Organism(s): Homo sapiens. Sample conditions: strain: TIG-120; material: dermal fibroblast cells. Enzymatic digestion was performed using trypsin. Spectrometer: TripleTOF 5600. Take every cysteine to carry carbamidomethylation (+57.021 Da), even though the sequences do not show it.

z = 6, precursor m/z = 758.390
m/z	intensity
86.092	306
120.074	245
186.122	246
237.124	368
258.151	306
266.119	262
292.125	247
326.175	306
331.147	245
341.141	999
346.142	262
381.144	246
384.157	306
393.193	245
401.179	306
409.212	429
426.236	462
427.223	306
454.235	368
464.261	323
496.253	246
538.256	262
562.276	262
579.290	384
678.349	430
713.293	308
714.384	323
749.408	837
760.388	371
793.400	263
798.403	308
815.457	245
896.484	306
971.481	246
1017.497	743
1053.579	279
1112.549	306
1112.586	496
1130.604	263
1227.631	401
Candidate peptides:
1) VVHQDVAFTDPTLDSTEINVPQDILGIWVDPIDSTYQYIK	60%
Observed mass: 4544.296 Da
Fragment assignments: {"326.175": "int DPI", "427.223": "int DPTL", "464.261": "b4", "579.290": "b5", "678.349": "b6", "714.384": "y5", "749.408": "b7", "798.403": "y6-NH3", "1017.497": "y8", "1112.549": "b10", "1227.631": "y10"}